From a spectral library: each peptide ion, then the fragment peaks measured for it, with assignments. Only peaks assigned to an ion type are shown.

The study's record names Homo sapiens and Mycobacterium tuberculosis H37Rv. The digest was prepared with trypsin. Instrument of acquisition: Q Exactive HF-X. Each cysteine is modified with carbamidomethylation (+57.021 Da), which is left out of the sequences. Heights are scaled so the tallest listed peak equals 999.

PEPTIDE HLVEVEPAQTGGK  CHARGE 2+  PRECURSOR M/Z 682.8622
110.07 679 immonium H
129.10 134 y1-H2O
130.09 50 y1-NH3
147.11 95 y1
186.12 33 y2-H2O
223.16 865 a2
251.15 999 b2
261.16 103 y3
297.16 84 int(PAQ)
332.21 368 b3-H2O
350.22 170 b3
362.20 194 y4
472.25 37 y5-H2O
479.26 113 b4
490.26 59 y5
578.33 75 b5
640.34 51 y7-H2O
658.35 725 y7
673.85 122 precursor-H2O++
707.37 174 b6
769.39 56 y8-H2O
787.40 119 y8
886.46 174 y9
997.50 66 y10-H2O
1015.51 269 y10
1114.58 884 y11
1227.66 171 y12
Assignment confidence: 99%

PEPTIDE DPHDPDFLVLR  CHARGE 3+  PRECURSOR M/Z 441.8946
110.07 59 immonium H
120.08 711 immonium F
158.09 40 y1-NH3
175.12 381 y1
185.16 108 int(LV-CO)
194.14 24 y3++
213.09 49 b2
213.16 80 int(LV)
233.16 55 int(FL-CO)
235.12 106 int(PH)
253.09 224 int(HD)
261.16 28 int(FL)
271.18 110 y2-NH3
281.62 45 b5++
288.20 343 y2
332.14 66 b3-H2O
339.13 30 b6++
350.14 222 b3
370.24 40 y3-NH3
387.27 999 y3
447.16 38 b4-H2O
465.17 266 b4
500.36 432 y4
562.22 255 b5
647.42 117 y5
659.24 28 b6-H2O
677.25 119 b6
709.29 114 int(PHDPDF)
796.33 31 a7
806.31 18 b7-H2O
824.32 172 b7
937.40 23 b8
Assignment confidence: 99%

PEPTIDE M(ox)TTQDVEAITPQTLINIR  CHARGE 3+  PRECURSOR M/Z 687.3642
101.07 73 immonium Q
102.06 109 immonium E
175.12 80 y1
327.17 84 int(TPQ)
402.24 69 y3
420.26 65 y7-H2O++
468.79 118 y8-H2O++
469.28 119 y8-NH3++
477.79 204 y8++
515.33 119 y4
593.22 151 b5
628.41 71 y5
712.43 114 y6-NH3
729.46 373 y6
821.34 76 b7
857.52 94 y7
874.36 93 b8-H2O
892.37 145 b8
954.57 999 y8
1005.45 71 b9
1055.63 130 y9
Assignment confidence: 99%